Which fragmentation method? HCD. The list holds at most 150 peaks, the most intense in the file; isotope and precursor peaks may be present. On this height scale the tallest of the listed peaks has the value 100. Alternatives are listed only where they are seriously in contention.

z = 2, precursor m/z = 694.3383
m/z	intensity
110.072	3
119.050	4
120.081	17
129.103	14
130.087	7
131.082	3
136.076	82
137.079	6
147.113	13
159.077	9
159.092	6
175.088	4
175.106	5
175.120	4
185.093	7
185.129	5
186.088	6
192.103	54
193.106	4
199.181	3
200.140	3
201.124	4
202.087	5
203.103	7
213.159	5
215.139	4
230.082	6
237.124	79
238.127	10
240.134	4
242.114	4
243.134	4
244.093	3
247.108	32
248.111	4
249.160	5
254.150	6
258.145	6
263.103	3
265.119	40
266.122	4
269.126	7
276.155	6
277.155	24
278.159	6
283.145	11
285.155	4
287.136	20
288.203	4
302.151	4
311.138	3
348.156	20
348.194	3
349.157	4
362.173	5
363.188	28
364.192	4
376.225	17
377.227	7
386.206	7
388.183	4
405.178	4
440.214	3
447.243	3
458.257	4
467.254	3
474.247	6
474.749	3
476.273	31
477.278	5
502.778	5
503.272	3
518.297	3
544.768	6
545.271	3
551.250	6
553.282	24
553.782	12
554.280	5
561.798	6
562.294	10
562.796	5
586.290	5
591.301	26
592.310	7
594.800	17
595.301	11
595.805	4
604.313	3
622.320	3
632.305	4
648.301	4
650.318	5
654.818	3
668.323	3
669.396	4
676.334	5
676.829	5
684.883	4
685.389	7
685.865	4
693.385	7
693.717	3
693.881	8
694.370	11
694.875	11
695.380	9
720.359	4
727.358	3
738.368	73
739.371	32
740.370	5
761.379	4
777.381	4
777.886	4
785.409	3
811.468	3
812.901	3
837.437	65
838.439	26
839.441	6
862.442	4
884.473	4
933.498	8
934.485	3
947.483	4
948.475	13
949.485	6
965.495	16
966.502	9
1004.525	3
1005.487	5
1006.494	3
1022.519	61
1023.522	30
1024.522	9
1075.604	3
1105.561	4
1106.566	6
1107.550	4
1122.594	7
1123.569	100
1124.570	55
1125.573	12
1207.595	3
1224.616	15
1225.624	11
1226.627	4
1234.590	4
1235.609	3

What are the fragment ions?
147.113  y1 +K
276.155  y2 +E
363.188  y3 +S
476.273  y4 +L
591.301  y5 +D
738.368  y6 +F
837.437  y7 +V
965.495  y8 +Q
1022.519  y9 +G
1123.569  y10 +T
1224.616  y11 +T
265.119  b2 +YT
551.250  b5 +TGQ
650.318  b6 +V
129.103  y1-H2O
130.087  y1-NH3
258.145  y2-H2O
458.257  y4-H2O
720.359  y6-H2O
947.483  y8-H2O
948.475  y8-NH3
474.247  y8-H2O++
1005.487  y9-NH3
1105.561  y10-H2O
553.282  y10-H2O++
1207.595  y11-NH3
247.108  b2-H2O
348.156  b3-H2O
405.178  b4-H2O
632.305  b6-H2O
237.124  a2
622.320  a6
131.082  internal TG-CO
159.077  internal TG
185.093  internal TT-H2O
186.088  internal GQ
201.124  internal LS
203.103  internal TT
263.103  internal FD
269.126  internal TGQ-H2O
285.155  internal GQV
287.136  internal TGQ
362.173  internal VFD
386.206  internal TGQV
388.183  internal TTGQ
120.081  Imm-F
136.076  Imm-Y
137.079  Imm-Y isotope
238.127  a2 isotope
248.111  b2-H2O isotope
266.122  b2 isotope
349.157  b3-H2O isotope
364.192  y3 isotope
474.749  y8-H2O++ isotope
477.278  y4 isotope
553.782  y10-H2O++ isotope
554.280  y10-H2O++ 2nd isotope
592.310  y5 isotope
739.371  y6 isotope
740.370  y6 2nd isotope
838.439  y7 isotope
839.441  y7 2nd isotope
949.485  y8-NH3 isotope
966.502  y8 isotope
1006.494  y9-NH3 isotope
1023.522  y9 isotope
1024.522  y9 2nd isotope
1124.570  y10 isotope
1125.573  y10 2nd isotope
1225.624  y11 isotope
1226.627  y11 2nd isotope

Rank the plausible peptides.
YTTGQVFDLSEK
ID confidence: 0.99

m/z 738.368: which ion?
At m/z 738.368 the ion is y6, which denotes the last 6 residues (FDLSEK), charge 1+.